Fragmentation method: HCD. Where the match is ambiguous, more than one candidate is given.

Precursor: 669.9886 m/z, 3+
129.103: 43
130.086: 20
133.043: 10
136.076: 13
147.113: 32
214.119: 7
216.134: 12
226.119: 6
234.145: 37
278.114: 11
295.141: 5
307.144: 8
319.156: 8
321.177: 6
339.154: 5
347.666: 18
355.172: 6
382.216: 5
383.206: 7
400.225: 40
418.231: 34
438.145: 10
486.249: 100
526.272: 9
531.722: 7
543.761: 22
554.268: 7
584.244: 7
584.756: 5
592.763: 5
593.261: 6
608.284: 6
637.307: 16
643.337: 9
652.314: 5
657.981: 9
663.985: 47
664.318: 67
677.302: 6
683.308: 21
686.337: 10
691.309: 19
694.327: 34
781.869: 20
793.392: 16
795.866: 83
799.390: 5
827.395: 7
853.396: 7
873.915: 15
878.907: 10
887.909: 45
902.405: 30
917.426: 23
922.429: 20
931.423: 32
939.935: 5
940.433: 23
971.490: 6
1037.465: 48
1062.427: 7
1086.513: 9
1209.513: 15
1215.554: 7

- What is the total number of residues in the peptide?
  Residues: 19.

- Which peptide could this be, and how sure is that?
  (pyro)-QSRGPQGVEDGDRPQPSSK
Certainty: very high

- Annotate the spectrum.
  486.249 [y9^2+]; 795.866 [b15^2+]; 664.318 [precursor-NH3^3+]; 1037.465 [b10]; 663.985 [precursor-H2O^3+]; 887.909 [b17^2+]; 129.103 [y1-H2O]; 400.225 [y7^2+]; 234.145 [y2]; 694.327 [b7]; 418.231 [y4]; 931.423 [b18^2+]; 147.113 [y1]; 543.761 [y10^2+]; 683.308 [b13^2+]; 130.086 [y1-NH3]; 922.429 [b9]; 347.666 [b7^2+]; 637.307 [b6]; 793.392 [b8]; 1209.513 [b12]; 216.134 [y2-H2O]; 878.907 [b17-H2O^2+]; 1086.513 [y10]; 643.337 [y6]; 319.156 [b6^2+]; 827.395 [y16^2+]; 1215.554 [y11]; 226.119 [int PQ]; 608.284 [y11^2+]; 677.302 [b7-NH3]; 971.490 [y9]; 355.172 [b3]; 321.177 [y3]; 339.154 [b7-NH3^2+]

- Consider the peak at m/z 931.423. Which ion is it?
  m/z 931.423 is identified as b18^2+, representing the first 18 residues (QSRGPQGVEDGDRPQPSS), charge 2+.

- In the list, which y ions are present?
  y1, y2, y3, y4, y6, y7, y9, y10, y11 and y16.

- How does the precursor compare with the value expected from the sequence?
  Theoretical m/z 669.9875; mass error +1.7 ppm.